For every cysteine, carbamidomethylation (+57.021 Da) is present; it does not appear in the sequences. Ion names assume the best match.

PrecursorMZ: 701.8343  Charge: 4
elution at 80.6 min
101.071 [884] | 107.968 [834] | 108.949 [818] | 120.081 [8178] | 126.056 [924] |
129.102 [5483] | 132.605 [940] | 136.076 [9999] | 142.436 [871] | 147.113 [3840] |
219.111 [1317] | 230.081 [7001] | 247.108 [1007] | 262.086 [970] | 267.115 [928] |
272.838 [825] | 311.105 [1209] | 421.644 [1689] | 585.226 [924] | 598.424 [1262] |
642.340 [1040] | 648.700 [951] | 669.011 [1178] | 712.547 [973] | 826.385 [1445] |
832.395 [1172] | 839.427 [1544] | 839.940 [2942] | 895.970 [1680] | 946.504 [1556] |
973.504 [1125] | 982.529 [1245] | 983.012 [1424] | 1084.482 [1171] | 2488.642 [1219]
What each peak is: imm Y at 136.076; y1-H2O+ at 129.102; y1+ at 147.113; y15++ at 895.970; y16++ at 946.504; y14++ at 839.427; y5+ at 598.424; b2+ at 311.105; y17-NH3++ at 973.504; b2-CH4SO+ at 247.108; imm Q at 101.071
Interpretation: YM(ox)CENQATISSKLQTCCDKPLLK
Assignment confidence: 90%
Chemical formula: C116H194N32O40S4; Calculated mass: 2803.3013 Da; Precursor error: +2.4 ppm; Cleavages seen: 6 of 22; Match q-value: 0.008; From protein: Albumin (Alb, P07724); Position in protein: 287-309; Species: Mus musculus

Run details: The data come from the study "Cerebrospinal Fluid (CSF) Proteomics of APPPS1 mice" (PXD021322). Biological source: Mus musculus. Experimental condition: material: cerebrospinal fluid; time: adult. Proteolysis was carried out with trypsin. Peptides were fragmented with HCD and the spectra were recorded on Q Exactive.